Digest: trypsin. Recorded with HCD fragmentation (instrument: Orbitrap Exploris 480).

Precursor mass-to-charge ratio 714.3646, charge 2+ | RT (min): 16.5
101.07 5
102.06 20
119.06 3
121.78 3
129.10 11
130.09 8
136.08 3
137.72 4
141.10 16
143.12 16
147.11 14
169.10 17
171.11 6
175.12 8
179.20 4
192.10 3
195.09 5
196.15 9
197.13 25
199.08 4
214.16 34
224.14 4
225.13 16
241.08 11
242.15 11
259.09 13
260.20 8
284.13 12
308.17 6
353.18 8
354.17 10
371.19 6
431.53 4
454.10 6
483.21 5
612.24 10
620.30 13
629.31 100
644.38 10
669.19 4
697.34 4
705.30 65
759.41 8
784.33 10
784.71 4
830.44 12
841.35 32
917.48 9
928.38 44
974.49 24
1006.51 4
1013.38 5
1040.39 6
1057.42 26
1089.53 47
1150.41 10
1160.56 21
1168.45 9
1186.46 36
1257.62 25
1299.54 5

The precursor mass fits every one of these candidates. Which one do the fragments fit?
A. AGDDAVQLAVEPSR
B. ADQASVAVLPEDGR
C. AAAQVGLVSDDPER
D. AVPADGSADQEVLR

AVPADGSADQEVLR, labeled D. The b and y ions that match come to 1 for A, 1 for B, 1 for C and 11 for D.

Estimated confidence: very high
Assigned peaks:
101.07 immonium Q
102.06 immonium E
143.12 a_2
171.11 b_2
175.12 y_1
284.13 internal PAD
620.30 y_12-H2O++
629.31 y_12++
644.38 y_5
759.41 y_6
830.44 y_7
917.48 y_8
974.49 y_9
1089.53 y_10
1160.56 y_11
1257.62 y_12